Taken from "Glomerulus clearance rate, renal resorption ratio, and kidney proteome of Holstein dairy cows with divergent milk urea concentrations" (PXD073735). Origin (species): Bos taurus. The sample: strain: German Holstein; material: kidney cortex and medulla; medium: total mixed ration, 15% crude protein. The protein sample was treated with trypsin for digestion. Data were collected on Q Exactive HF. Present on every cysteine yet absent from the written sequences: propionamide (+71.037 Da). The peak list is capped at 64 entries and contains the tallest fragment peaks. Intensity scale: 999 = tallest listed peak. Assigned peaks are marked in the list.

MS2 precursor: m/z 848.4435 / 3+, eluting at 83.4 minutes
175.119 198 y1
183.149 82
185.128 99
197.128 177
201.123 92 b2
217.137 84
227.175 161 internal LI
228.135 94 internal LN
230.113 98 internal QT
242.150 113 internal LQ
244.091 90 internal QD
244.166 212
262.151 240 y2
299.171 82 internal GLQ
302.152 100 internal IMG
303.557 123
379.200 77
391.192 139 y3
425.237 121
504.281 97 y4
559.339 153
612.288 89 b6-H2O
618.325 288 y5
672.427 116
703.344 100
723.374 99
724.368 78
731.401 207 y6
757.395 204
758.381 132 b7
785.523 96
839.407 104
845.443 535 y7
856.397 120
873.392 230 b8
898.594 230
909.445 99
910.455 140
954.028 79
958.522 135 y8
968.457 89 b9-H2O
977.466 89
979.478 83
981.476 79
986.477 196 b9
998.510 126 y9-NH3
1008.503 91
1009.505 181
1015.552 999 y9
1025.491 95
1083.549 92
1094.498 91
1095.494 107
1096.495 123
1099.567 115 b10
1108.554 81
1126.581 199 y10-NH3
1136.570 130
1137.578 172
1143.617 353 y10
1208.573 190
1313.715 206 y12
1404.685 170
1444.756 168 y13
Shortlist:
1) LSQTAEQDLIMGLQGLNLNLESR, 99%
PTMs: none
Elemental formula: C107H183N31O38S
Monoisotopic mass: 2542.3061 Da
Error: +1.0 ppm
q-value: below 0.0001
Protein: Protein deacetylase HDAC6 (HDAC6, A0A3Q1MFK1)
Location: 149-171
Taxon: Bos taurus
Measured neutral mass: 2542.309 Da